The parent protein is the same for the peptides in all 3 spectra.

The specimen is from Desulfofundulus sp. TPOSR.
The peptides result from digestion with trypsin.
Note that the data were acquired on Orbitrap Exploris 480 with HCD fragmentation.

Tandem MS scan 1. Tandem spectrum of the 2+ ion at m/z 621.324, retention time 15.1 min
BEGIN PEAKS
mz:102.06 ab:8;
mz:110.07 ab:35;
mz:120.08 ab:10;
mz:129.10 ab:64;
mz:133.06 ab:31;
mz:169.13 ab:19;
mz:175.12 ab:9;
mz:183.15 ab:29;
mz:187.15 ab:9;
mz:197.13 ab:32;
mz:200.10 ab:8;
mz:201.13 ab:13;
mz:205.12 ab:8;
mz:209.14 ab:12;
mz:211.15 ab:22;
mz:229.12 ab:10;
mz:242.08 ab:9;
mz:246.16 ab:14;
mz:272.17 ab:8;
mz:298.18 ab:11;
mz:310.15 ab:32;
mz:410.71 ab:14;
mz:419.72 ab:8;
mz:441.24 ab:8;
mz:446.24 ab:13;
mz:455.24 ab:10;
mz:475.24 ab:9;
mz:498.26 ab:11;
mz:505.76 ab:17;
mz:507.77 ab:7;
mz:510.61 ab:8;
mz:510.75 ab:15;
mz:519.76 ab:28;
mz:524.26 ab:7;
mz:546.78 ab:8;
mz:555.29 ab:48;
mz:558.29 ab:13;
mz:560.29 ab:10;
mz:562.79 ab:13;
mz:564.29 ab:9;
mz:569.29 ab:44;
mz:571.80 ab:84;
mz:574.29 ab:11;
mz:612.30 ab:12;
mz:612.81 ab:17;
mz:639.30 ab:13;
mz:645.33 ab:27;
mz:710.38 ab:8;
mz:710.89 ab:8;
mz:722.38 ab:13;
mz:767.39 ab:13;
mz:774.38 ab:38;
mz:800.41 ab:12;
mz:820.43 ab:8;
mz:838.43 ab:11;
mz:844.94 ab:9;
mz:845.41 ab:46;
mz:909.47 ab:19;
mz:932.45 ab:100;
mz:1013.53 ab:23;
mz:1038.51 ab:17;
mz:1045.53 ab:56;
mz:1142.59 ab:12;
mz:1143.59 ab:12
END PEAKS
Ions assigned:
175.12	y_1 +R
246.16	y_2 +A
446.24	y_4 +AE
574.29	y_5 +Q
645.33	y_6 +A
774.38	y_7 +E
845.41	y_8 +A
932.45	y_9 +S
1045.53	y_10 +L
1142.59	y_11 +P
571.80	y_11++
197.13	b_2 +VP
562.79	y_11-H2O++
169.13	a_2
612.81	parent-NH3++
298.18	int PLS
498.26	int PLSAE
569.29	int PLSAEA
102.06	imm E
1143.59	y_11 isotope
Proposed peptide: VPLSAEAQAEAR
Probability: 0.90
Competing matches: none in contention

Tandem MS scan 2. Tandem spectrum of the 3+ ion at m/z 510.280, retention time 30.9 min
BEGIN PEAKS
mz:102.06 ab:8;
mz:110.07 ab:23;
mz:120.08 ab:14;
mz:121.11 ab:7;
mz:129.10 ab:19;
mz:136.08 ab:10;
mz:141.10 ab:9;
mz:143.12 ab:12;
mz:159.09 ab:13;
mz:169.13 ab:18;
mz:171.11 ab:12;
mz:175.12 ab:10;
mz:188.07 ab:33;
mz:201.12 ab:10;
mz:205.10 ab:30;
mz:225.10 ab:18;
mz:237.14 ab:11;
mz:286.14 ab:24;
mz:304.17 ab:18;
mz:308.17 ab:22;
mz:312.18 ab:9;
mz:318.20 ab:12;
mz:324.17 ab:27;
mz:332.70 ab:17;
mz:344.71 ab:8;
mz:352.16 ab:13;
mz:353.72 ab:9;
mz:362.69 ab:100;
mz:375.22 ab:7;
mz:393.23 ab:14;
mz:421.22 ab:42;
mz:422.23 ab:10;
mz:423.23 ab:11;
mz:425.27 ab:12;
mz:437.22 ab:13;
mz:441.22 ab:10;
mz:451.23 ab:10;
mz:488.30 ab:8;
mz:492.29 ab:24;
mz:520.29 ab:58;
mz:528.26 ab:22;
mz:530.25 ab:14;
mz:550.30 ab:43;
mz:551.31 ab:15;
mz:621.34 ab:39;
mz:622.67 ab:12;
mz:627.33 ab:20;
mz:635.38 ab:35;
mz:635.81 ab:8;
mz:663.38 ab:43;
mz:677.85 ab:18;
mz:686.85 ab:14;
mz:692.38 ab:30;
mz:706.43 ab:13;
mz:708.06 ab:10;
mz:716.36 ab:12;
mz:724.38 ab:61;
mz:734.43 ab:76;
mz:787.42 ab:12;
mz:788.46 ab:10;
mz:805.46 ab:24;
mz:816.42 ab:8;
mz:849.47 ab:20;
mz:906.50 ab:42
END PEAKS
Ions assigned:
205.10	y_1 +W
304.17	y_2 +V
441.22	y_3 +H
528.26	y_4 +S
627.33	y_5 +V
724.38	y_6 +P
362.69	y_6++
171.11	b_2 +LG
308.17	b_3 +H
550.30	b_5 +IE
663.38	b_6 +L
734.43	b_7 +A
805.46	b_8 +A
492.29	b_10-H2O++
143.12	a_2
706.43	a_7
225.10	int SH
237.14	int HV
324.17	int VSH
421.22	int PVSH
423.23	int VSHV
437.22	int GHIE
520.29	int PVSHV
102.06	imm E
110.07	imm H
159.09	imm W
Proposed peptide: LGHIELAAPVSHVW
Probability: 0.90
Competing matches: none in contention

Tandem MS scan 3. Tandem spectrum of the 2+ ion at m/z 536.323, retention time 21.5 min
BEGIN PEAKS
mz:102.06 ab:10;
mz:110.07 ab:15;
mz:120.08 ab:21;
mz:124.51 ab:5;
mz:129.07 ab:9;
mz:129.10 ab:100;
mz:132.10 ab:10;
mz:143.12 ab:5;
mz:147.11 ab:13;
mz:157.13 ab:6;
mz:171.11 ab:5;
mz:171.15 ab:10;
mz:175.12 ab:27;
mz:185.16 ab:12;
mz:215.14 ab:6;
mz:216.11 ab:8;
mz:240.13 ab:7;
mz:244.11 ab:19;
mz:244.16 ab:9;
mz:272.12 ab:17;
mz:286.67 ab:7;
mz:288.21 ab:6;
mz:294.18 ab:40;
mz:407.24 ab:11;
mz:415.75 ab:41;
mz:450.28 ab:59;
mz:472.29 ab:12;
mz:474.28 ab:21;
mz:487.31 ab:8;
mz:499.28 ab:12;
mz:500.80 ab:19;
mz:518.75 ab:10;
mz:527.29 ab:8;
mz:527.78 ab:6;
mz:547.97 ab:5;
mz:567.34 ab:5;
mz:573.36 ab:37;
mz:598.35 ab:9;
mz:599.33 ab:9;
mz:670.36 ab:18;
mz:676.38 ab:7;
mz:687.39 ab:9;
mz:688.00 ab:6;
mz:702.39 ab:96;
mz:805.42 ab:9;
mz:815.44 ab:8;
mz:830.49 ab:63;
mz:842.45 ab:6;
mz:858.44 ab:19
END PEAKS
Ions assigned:
175.12	y_1 +R
288.21	y_2 +I
474.28	y_3 +W
573.36	y_4 +V
702.39	y_5 +E
830.49	y_6 +K
415.75	y_6++
472.29	y_7++ +I
500.80	y_8++ +G
129.07	b_2 +AG
499.28	b_5 +IKE
598.35	b_6 +V
407.24	y_6-NH3++
143.12	int GI-CO
171.11	int GI
102.06	imm E
Proposed peptide: AGIKEVWIR
Probability: 0.99
Competing matches: none in contention

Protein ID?
DNA-directed RNA polymerase subunit beta' (rpoC, A0A1M6LZ86, Desulfofundulus thermosubterraneus).

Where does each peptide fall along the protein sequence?
LGHIELAAPVSHVW (92-105), VPLSAEAQAEAR (459-470), AGIKEVWIR (835-843).

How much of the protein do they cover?
They cover 35 of 1169 residues (3%).